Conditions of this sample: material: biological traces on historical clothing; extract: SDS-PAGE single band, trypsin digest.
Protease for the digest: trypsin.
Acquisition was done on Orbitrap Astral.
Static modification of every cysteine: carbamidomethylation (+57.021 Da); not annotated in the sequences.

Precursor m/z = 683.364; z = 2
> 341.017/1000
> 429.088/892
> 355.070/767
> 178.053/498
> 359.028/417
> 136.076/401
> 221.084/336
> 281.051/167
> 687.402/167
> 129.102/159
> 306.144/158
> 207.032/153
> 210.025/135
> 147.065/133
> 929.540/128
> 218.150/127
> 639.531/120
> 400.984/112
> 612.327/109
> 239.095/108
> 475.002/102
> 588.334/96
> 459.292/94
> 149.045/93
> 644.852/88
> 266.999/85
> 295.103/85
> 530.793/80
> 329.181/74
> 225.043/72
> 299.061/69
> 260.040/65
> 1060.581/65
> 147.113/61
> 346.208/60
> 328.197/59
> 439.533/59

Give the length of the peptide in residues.
It has 12 residues.

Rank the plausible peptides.
AAYMNKVELQAK, probability 0.99

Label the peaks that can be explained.
136.076 is imm(Y), 687.402 is y6+, 129.102 is y1-H2O+, 306.144 is b3+, 929.540 is y8+, 218.150 is y2+, 612.327 is y10++, 588.334 is y5+, 459.292 is y4+, 530.793 is y9++, 329.181 is y3-NH3+, 1060.581 is y9+, 147.113 is y1+, 346.208 is y3+, 328.197 is y3-H2O+

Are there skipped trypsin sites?
missed=1; after K6.